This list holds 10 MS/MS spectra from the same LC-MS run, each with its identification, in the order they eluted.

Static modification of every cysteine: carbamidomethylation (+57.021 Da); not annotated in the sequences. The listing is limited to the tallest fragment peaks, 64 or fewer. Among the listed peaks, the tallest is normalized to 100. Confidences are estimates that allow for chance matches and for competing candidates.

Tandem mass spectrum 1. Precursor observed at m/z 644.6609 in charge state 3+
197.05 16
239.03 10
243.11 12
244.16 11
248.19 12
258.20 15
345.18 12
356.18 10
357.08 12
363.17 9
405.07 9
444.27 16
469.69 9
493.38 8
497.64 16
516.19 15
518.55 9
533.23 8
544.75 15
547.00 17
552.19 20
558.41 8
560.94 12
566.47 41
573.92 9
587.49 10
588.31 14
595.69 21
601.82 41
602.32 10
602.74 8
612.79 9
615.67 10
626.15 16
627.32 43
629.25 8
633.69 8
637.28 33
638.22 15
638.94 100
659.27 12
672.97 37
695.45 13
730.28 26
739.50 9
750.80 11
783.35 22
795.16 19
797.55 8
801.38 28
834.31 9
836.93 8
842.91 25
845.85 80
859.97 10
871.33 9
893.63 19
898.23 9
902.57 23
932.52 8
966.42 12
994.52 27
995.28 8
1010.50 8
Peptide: GRPQQEVQAHAAAPENTK
Confidence: 99%
Runners-up: n/a
Calculated mass: 1930.9609 Da | Precursor mass error: -0.0 ppm | Matched intensity: 46% | From protein: DLG associated protein 5 (Dlgap5, A0A0R4J0G7) | Position in protein: 565-582 | Neutral mass: 1930.961 Da | Order not shown by the fragments: G1-R2, P3-V7, Q8-A9, P14-N16
Explained peaks: 197.05 b2-17; 248.19 y2; 469.69 y9^2+; 497.64 b9^2+; 566.47 b10^2+; 588.31 y5; 601.82 b11^2+; 629.25 b12-17^2+; 637.28 b12^2+; 638.94 prec-18^3+; 659.27 y6; 672.97 b13^2+; 730.28 y7; 783.35 y8-18; 795.16 b7; 801.38 y8; 842.91 b16^2+; 859.97 y16^2+; 893.63 b17^2+; 994.52 b9

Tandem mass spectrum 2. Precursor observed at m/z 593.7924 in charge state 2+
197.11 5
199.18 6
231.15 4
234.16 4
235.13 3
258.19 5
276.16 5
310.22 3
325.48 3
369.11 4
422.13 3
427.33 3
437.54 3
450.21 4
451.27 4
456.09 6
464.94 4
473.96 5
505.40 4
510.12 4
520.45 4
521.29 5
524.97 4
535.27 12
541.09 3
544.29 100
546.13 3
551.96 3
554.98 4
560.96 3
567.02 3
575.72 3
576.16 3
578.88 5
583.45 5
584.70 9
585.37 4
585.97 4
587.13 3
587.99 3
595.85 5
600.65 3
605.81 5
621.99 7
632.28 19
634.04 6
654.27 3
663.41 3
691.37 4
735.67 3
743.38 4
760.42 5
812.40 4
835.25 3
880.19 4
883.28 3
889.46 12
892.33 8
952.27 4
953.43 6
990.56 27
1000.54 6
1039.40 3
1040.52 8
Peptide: VPTEQPCVEK
Confidence: 99%
Runners-up: n/a
Calculated mass: 1185.5700 Da | Precursor mass error: +0.2 ppm | Matched intensity: 52% | From protein: DNA replication factor Cdt1 (Cdt1, Q8R4E9) | Position in protein: 170-179 | Neutral mass: 1185.570 Da | Order not shown by the fragments: none
Explained peaks: 197.11 b2; 258.19 y2-18; 276.16 y2; 427.33 b4; 535.27 y4; 544.29 y9^2+; 584.70 prec-18^2+; 632.28 y5; 743.38 y6-17; 760.42 y6; 812.40 b7; 889.46 y7; 990.56 y8; 1040.52 b9

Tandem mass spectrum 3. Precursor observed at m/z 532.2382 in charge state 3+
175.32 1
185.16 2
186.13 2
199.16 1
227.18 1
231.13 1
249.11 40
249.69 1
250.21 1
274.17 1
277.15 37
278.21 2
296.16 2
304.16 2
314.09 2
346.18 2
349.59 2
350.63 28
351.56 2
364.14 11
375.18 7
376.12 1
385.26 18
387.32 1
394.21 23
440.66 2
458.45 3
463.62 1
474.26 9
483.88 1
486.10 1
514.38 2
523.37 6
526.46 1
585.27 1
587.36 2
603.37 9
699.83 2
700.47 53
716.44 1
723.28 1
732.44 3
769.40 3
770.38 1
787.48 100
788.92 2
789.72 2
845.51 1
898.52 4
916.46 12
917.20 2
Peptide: MCGHTYEEEAIVR
Confidence: 90%
Runners-up: n/a
Calculated mass: 1593.6916 Da | Precursor mass error: +0.8 ppm | Matched intensity: 7% | From protein: E3 SUMO-protein ligase NSE2 (Nsmce2, Q91VT1) | Position in protein: 184-196 | Neutral mass: 1593.693 Da | Order not shown by the fragments: M1-E9, A10-R13
Explained peaks: 350.63 y6-17^2+; 458.45 y4

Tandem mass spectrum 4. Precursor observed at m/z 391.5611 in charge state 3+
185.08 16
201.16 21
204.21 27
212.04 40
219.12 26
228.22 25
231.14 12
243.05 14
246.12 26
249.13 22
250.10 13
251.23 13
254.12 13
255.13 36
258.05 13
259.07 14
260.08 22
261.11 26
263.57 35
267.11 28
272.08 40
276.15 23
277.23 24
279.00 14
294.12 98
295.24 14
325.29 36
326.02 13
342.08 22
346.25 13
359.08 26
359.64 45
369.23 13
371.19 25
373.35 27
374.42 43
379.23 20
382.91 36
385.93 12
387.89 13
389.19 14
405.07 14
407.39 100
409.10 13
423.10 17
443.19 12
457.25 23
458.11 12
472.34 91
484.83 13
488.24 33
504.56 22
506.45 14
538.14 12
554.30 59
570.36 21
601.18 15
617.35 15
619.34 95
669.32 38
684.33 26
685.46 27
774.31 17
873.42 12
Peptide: RHLFFTVPR
Confidence: 99%
Runners-up: n/a
Calculated mass: 1171.6614 Da | Precursor mass error: +0.0 ppm | Matched intensity: 32% | From protein: Transformation/transcription domain-associated protein (Trrap, Q80YV3) | Position in protein: 2271-2279 | Neutral mass: 1171.661 Da | Order not shown by the fragments: R1-H2, P8-R9
Explained peaks: 204.21 b3^2+; 254.12 y2-18; 255.13 y2-17; 272.08 y2; 276.15 b2-18; 294.12 b2; 371.19 y3; 379.23 a3; 389.19 b3-18; 472.34 y4; 554.30 b4; 619.34 y5

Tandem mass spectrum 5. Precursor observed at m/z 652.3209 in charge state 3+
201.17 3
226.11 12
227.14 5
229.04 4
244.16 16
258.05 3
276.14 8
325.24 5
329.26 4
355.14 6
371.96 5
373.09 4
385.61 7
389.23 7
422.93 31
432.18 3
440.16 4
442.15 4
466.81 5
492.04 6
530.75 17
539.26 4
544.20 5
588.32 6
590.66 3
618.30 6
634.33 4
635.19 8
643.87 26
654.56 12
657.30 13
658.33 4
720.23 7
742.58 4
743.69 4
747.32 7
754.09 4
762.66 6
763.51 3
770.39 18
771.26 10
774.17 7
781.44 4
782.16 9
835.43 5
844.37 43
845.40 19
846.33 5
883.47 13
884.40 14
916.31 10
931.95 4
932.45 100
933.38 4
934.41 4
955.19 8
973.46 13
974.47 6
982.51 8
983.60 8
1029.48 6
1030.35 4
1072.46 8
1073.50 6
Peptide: ERQENILVEPEADEQR
Confidence: 99%
Runners-up: n/a
Calculated mass: 1953.9392 Da | Precursor mass error: +0.9 ppm | Matched intensity: 34% | From protein: DNA replication complex GINS protein SLD5 (Gins4, Q99LZ3) | Position in protein: 177-192 | Neutral mass: 1953.941 Da | Order not shown by the fragments: E1-R2, Q3-N5, A12-D13, E14-R16
Explained peaks: 422.93 y7^2+; 432.18 y3; 618.30 y5; 657.30 b5; 658.33 b5 isotope; 747.32 y6; 770.39 b6; 771.26 b6 isotope; 835.43 y14^2+; 844.37 y7; 845.40 y7 isotope; 883.47 b7; 973.46 y8; 974.47 y8 isotope; 982.51 b8; 1072.46 y9; 1073.50 y9 isotope

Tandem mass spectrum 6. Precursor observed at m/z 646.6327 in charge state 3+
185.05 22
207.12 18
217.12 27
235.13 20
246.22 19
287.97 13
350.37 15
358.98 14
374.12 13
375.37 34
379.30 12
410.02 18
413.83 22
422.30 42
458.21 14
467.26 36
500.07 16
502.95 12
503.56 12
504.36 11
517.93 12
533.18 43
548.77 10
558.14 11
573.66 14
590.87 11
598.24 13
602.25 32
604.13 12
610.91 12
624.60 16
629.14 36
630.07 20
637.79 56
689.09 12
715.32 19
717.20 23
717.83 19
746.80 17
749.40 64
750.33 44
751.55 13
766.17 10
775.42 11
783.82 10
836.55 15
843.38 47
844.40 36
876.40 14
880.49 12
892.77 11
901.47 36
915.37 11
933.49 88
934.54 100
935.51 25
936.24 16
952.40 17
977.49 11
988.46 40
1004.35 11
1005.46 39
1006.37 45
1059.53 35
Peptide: RFNDPSGCAPSPGAYDVK
Confidence: 90%
Runners-up: n/a
Calculated mass: 1936.8738 Da | Precursor mass error: +1.3 ppm | Matched intensity: 33% | From protein: Hyaluronan mediated motility receptor (Hmmr, Q00547) | Position in protein: 10-27 | Neutral mass: 1936.876 Da | Order not shown by the fragments: R1-D4, P5-S6, G7-C8, P12-D16, V17-K18
Explained peaks: 246.22 y2; 375.37 y7^2+; 467.26 y9^2+; 502.95 y10^2+; 533.18 b4; 717.20 b6; 749.40 y7; 836.55 y8; 933.49 y9; 934.54 b8; 935.51 b8 isotope; 1004.35 y10; 1005.46 b9

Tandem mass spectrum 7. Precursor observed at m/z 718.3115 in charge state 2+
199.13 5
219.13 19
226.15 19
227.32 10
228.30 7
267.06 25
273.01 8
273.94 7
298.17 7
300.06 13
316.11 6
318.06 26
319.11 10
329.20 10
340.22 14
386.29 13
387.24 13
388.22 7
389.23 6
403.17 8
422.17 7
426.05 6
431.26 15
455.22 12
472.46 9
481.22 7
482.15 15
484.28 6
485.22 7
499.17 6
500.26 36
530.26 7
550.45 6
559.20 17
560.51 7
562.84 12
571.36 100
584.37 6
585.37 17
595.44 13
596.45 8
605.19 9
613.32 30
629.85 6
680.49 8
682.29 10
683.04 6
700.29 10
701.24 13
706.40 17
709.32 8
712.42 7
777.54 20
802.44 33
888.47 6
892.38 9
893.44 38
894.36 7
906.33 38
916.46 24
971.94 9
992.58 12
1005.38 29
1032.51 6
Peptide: DSDLVEAFHCDK
Confidence: 99%
Runners-up: n/a
Calculated mass: 1434.6085 Da | Precursor mass error: -0.1 ppm | Matched intensity: 22% | From protein: Cell cycle checkpoint protein RAD1 (Rad1, Q9QWZ1) | Position in protein: 206-217 | Neutral mass: 1434.608 Da | Order not shown by the fragments: D1-D3, E6-A7, C10-K12
Explained peaks: 300.06 b3-18; 318.06 b3; 403.17 a4; 422.17 y3; 431.26 b4; 530.26 b5; 559.20 y4; 706.40 y5; 709.32 prec-18^2+; 712.42 b7-18; 888.47 y7-18; 906.33 y7; 1005.38 y8

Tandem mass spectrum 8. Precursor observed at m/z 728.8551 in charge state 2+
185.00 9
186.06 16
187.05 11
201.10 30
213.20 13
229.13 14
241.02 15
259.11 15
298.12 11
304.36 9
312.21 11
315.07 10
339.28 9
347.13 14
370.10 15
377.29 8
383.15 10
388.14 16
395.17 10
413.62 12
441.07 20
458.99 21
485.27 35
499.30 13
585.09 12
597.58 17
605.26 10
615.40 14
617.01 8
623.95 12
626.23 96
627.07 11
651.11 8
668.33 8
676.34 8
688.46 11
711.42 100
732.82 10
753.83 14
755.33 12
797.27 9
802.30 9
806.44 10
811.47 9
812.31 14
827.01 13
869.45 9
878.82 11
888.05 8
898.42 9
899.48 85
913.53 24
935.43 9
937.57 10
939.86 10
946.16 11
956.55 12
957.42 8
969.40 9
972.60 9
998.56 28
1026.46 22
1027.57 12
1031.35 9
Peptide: EEEAVGMPEPLQK
Confidence: 98%
Runners-up: n/a
Calculated mass: 1455.6915 Da | Precursor mass error: +2.8 ppm | Matched intensity: 31% | From protein: Rho guanine nucleotide exchange factor 40 (Arhgef40, Q3UPH7) | Position in protein: 707-719 | Neutral mass: 1455.696 Da | Order not shown by the fragments: P8-E9, P10-K13
Explained peaks: 241.02 b2-18; 259.11 b2; 370.10 b3-18; 388.14 b3; 485.27 y4; 615.40 b6; 711.42 y6; 899.48 y8; 998.56 y9

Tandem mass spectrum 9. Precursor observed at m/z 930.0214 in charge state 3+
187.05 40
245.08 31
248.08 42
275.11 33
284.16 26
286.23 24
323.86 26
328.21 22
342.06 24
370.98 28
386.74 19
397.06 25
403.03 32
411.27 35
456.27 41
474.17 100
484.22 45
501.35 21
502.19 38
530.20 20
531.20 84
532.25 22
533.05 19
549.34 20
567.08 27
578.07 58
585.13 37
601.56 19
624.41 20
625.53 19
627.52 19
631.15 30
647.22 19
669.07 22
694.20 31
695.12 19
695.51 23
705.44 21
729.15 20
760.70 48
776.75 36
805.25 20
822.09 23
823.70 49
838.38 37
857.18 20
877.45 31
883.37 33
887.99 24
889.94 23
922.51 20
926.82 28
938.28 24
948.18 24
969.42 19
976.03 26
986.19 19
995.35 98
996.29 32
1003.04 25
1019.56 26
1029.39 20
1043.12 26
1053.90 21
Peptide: EDDGGEDDDANCNLICGDEYGPETK
Confidence: 90%
Runners-up: n/a
Calculated mass: 2787.0396 Da | Precursor mass error: +1.0 ppm | Matched intensity: 32% | From protein: ATP-dependent RNA helicase A (Dhx9, O70133) | Position in protein: 599-623 | Neutral mass: 2787.042 Da | Order not shown by the fragments: E1-D2, D3-D9, A10-C12, N13-L14, I15-C16, D18-E19, P22-E23, T24-K25
Explained peaks: 245.08 b2; 248.08 y2; 342.06 b3-18; 474.17 y4; 531.20 y5; 532.25 y5 isotope; 585.13 b6-18; 647.22 b12^2+; 694.20 y6; 760.70 b14^2+; 938.28 y8; 948.18 b9; 995.35 y9; 996.29 y9 isotope

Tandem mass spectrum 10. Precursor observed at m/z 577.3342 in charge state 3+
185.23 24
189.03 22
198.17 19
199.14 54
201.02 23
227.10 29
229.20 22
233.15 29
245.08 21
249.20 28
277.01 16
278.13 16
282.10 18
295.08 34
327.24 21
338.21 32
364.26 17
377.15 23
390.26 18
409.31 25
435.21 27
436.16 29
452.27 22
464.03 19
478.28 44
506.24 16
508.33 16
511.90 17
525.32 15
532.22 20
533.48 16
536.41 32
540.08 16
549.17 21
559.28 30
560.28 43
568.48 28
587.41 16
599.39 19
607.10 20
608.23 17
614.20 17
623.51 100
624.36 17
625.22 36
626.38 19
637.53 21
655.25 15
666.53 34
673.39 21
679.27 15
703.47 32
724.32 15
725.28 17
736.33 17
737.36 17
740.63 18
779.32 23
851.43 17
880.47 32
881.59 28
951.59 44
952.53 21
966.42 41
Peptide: ILLYYIAGSLSTLFR
Confidence: 99%
Runners-up: n/a
Calculated mass: 1728.9814 Da | Precursor mass error: -0.4 ppm | Matched intensity: 27% | From protein: Histone acetyltransferase type B catalytic subunit (Hat1, Q8BY71) | Position in protein: 71-85 | Neutral mass: 1728.981 Da | Order not shown by the fragments: L3-Y5, G8-S9, L13-R15
Explained peaks: 199.14 a2; 227.10 b2; 435.21 y3; 536.41 y4; 623.51 y5; 624.36 y5 isotope; 666.53 b5; 736.33 y6; 779.32 b6; 880.47 y8; 951.59 y9; 952.53 y9 isotope

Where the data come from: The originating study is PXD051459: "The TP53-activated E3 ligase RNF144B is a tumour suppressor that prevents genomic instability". Sampled organism(s): Mus musculus. Sample conditions: material: oncogene-expressing (E1A, HRas G12V) mouse embryonic fibroblasts; genotype: control shRNA (Renilla); medium: DMEM with 10% FBS. Protease: trypsin. Run on Orbitrap Eclipse, fragmented with HCD. MS2 resolution: low (0.5 m/z tolerance).